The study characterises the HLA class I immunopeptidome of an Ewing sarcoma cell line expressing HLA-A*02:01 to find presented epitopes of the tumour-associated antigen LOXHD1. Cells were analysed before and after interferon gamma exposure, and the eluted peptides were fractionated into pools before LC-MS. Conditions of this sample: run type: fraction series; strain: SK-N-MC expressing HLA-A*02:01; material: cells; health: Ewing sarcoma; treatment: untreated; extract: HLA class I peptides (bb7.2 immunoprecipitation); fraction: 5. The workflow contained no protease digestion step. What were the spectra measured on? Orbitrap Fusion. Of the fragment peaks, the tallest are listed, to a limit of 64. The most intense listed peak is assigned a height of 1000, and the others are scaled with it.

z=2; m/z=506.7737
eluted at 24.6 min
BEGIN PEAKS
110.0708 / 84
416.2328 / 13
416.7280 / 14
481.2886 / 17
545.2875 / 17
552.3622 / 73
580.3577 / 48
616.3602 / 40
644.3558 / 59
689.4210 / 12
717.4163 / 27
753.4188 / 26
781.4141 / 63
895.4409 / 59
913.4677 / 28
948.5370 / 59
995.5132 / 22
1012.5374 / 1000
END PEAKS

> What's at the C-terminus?
V (valine).

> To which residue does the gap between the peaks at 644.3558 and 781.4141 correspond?
For a gap of 137.0583, the match is histidine (H), with residue mass 137.0589.

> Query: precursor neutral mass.
Computed: 1011.533 Da. Method: (m/z − 1.00728) × 2.

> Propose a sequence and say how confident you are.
{"RIAM[Oxidation]GVHNV": 0.99}

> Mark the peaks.
110.07 [imm H], 481.29 [b5-CH4SO], 545.29 [b5], 580.36 [b6-CH4SO], 616.36 [a6], 644.36 [b6], 717.42 [b7-CH4SO], 753.42 [a7], 781.41 [b7], 895.44 [b8], 1012.54 [p]